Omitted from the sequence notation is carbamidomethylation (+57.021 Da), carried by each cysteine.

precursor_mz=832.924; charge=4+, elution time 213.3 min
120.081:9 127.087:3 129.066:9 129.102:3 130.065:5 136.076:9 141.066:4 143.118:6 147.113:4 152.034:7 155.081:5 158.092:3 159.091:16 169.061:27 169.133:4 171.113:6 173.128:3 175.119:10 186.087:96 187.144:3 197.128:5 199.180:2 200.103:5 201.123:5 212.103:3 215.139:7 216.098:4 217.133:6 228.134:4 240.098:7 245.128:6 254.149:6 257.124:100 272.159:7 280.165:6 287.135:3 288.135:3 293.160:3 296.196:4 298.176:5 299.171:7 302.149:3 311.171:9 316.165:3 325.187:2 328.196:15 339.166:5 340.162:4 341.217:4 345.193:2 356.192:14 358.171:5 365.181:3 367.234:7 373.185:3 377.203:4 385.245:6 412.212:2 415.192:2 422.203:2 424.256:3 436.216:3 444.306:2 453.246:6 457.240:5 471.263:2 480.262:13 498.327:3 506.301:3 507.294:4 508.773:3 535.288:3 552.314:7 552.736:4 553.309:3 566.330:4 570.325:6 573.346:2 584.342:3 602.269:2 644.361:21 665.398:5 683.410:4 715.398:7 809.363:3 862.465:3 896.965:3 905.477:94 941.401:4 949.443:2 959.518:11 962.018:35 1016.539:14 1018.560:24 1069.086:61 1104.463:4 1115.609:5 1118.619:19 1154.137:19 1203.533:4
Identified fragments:
y1: 147.113
y3: 377.203
y6: 644.361
y7: 715.398
y8: 862.465
y9: 959.518
y9^2+: 480.262
y10: 1016.539
y10^2+: 508.773
y11: 1115.609
b8: 941.401
b9: 1104.463
b9^2+: 552.736
b10: 1203.533
b10^2+: 602.269
b14^2+: 809.363
y1-H2O: 129.102
b17-NH3^2+: 949.443
immonium F: 120.081
immonium Y: 136.076
immonium W: 159.091
Putative peptide: EALDHM(ox)VEYVAQNTPVTWLVGPFAPGITEK (good)
Elemental formula: C152H230N36O46S
Intensity explained: 15%
Bonds covered: 12 of 29
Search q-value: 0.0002
Protein: Perilipin-3 (PLIN3, O60664)
Taxon: Homo sapiens
Observed mass: 3327.667 Da
Order not fixed by the main ion series: E1-E8, A11-T14, P15-L19, P25-I27, T28-E29

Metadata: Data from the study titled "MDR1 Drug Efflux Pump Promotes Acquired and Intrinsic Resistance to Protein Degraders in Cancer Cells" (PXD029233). Sample: Homo sapiens. Experimental condition: strain: SUM159; material: cancer cells; resistance: MZ1-resistant; extract: total proteome. Protease used: trypsin. Peptide fragmentation: HCD.